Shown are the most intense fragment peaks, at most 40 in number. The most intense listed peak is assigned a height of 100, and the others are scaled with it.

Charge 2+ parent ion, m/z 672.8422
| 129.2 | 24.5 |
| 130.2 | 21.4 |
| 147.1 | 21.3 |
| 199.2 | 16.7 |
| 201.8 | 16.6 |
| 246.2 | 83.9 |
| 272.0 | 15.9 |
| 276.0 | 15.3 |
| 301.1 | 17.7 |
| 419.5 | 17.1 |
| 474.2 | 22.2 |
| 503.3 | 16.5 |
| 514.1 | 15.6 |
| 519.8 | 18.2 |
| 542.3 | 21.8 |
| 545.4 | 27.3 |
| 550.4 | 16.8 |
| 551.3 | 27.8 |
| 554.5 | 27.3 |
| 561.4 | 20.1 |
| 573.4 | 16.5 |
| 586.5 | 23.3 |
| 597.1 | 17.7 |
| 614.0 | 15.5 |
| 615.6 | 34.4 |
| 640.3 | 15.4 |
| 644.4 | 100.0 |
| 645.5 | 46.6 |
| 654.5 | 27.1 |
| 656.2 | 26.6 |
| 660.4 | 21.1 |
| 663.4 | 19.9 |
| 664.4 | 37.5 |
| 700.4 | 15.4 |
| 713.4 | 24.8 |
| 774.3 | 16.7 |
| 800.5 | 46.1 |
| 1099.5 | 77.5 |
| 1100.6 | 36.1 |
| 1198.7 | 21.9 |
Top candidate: DEQGRVN[Deamidated]ALDVK - 95%
Calculated mass: 1343.6681 Da | Cleavages seen: 8 of 11 | Precursor neutral mass: 1343.670 Da
Fragment matches: [(147.1, "y1"), (246.2, "y2"), (474.2, "y4"), (545.4, "y5"), (660.4, "y6"), (1100.6, "y10"), (615.6, "y11(2+)"), (586.5, "b5"), (800.5, "b7"), (1099.5, "b10"), (550.4, "b10(2+)"), (1198.7, "b11"), (129.2, "y1-18")]

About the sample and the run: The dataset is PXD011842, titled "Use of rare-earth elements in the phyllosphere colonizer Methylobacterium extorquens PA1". The biological material was derived from Methylorubrum extorquens PA1. The sample: strain: PA1; material: bacterial cells; setting: in planta (Arabidopsis thaliana phyllosphere). Proteins were cut into peptides with trypsin. Peptides were fragmented with HCD and the spectra were recorded on Orbitrap Fusion. Expect fragment mass errors of up to 0.5 m/z.